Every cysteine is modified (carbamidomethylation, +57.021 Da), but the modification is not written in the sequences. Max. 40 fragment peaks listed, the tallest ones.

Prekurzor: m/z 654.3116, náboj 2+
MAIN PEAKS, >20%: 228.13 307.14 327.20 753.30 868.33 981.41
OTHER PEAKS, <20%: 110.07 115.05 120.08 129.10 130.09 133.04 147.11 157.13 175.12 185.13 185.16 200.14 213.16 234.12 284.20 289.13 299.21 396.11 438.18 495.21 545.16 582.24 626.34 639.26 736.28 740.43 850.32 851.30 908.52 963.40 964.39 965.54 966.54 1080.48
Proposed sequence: (carb)-ALVIDNGSGMCK, high
Mods: carbamylation on the N-terminus | Theoretical neutral mass: 1306.6010 Da | Explained intensity: 90% | Protein: Actin, cytoplasmic 2 (ACTG1, P63261) | Location: 7-18 | Precursor neutral mass: 1306.609 Da | Stretches of unproven order: none
Interpreted peaks: 115.05 b1, 129.10 y1-H2O, 130.09 y1-NH3, 133.04 imm C(cam), 147.11 y1, 185.16 internal LV-CO, 200.14 a2, 213.16 internal LV, 228.13 b2, 289.13 y2-H2O, 299.21 a3, 307.14 y2, 327.20 b3, 438.18 y3, 495.21 y4, 582.24 y5, 639.26 y6, 736.28 y7-NH3, 753.30 y7, 850.32 y8-H2O, 851.30 y8-NH3, 868.33 y8, 963.40 y9-H2O, 964.39 y9-NH3, 981.41 y9, 1080.48 y10

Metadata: Species sampled: Homo sapiens. Sample conditions: clinical group: histologically normal; time: adult; material: lung; extract: basic reversed-phase peptide fractionation; method: basic reversed-phase fractionation, LTQ Orbitrap Velos; fraction: 04. Fragmentation was done with HCD.